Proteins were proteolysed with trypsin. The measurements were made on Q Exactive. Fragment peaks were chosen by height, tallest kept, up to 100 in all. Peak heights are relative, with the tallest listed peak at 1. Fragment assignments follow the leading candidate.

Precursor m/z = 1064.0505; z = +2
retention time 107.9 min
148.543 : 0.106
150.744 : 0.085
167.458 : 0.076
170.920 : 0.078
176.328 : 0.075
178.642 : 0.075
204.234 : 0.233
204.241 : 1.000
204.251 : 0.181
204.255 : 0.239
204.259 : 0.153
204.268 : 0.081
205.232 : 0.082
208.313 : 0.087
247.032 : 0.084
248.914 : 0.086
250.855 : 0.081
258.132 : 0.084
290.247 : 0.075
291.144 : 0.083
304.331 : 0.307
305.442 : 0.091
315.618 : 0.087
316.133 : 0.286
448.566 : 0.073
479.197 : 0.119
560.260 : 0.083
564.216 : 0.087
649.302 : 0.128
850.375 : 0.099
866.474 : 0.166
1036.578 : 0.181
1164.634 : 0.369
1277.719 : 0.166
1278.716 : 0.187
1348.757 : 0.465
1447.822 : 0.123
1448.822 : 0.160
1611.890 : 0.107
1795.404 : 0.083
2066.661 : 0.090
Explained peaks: 1348.757 (y13), 1164.634 (y11), 316.133 (PAM[Oxidation] internal), 1278.716 (y12 13C), 1036.578 (y10), 866.474 (y8), 1277.719 (y12), 1448.822 (y14 13C), 649.302 (PAM[Oxidation]YVA internal), 1447.822 (y14), 479.197 (PAM[Oxidation]Y internal), 850.375 (b8)
Leading candidate: NSPAM[Oxidation]YVAIQAVLSLYASGR
Reliability: favoured, 80%
Competing matches: NSP[Oxidation]AMYVAIQAVLSLYASGR - outside chance, 10%
Same sequence; the site is what is uncertain.
Precursor neutral mass: 2126.086 Da